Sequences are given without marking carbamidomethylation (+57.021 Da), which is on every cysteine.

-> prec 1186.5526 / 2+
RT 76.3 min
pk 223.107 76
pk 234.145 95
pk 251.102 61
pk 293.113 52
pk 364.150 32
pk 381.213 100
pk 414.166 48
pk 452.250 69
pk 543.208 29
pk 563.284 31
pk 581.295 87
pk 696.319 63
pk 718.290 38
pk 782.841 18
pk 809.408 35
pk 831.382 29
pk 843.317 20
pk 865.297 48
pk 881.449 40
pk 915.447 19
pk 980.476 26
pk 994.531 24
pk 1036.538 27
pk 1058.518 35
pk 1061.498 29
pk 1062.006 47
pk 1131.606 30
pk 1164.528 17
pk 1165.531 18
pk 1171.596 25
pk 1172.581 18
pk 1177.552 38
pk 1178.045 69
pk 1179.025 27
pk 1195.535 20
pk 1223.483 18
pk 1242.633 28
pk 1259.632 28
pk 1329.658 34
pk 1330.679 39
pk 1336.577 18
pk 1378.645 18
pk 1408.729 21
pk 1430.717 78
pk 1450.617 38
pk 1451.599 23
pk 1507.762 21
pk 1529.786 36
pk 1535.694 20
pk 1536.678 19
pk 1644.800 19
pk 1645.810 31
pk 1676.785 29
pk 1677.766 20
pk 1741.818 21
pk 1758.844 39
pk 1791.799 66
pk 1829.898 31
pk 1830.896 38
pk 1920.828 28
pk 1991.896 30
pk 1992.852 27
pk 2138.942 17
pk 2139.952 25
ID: unknown

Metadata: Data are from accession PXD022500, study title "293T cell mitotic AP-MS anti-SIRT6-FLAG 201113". The sample material stems from Homo sapiens. Experimental condition: strain: HEK293T; material: cells; treatment: paclitaxel (mitotic arrest); time: mitosis; medium: DMEM with 10% fetal bovine serum; extract: anti-FLAG immunoprecipitation, in-gel digest. Digestion of the proteins employed trypsin. The instrument was Q Exactive HF, and the fragmentation method was HCD.